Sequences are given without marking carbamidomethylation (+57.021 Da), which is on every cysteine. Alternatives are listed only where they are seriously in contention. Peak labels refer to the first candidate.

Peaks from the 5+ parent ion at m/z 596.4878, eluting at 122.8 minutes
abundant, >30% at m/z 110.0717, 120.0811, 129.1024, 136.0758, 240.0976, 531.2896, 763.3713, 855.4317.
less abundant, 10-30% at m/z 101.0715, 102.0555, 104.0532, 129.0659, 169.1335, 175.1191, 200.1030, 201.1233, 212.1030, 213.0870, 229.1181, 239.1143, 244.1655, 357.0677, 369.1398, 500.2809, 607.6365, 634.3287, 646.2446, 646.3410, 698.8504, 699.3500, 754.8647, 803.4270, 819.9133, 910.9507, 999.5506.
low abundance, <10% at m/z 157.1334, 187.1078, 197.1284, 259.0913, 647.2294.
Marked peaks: 175.1191 [y(1)]; 531.2896 [y(4)]; 634.3287 [y(10)^2]; 698.8504 [y(11)^2]; 763.3713 [y(12)^2]; 819.9133 [y(13)^2]; 855.4317 [y(14)^2]; 754.8647 [y(12)-NH3^2]; 910.9507 [y(15)-NH3^2]; 239.1143 [b(2)-H2O]; 240.0976 [b(2)-NH3]; 369.1398 [b(3)-NH3]; 646.2446 [b(5)-H2O]; 647.2294 [b(5)-NH3]; 101.0715 [a(1)]; 200.1030 [AQ internal]; 259.0913 [EE internal]; 102.0555 [imm E]; 104.0532 [imm M]; 110.0717 [imm H]; 120.0811 [imm F]; 136.0758 [imm Y]; 699.3500 [y(11)^2 isotope]
Suggested sequence: QQEYDFKMAQALEELRSQHDEQVR [highly likely]
Formula: C126H196N38O44S; Precursor mass error: +1.3 ppm; Matched intensity: 63%; Precursor neutral mass: 2977.403 Da; Order not fixed by the main ion series: Q1-Q10, L15-D20, E21-V23

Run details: Source organism: Homo sapiens. Conditions of this sample: material: peripheral blood mononuclear cells; treatment: inflammatory stimulation plus dexamethasone; extract: nuclear proteins; method: Q Exactive LC-MS/MS. Digestion was done with trypsin. Fragmentation: HCD.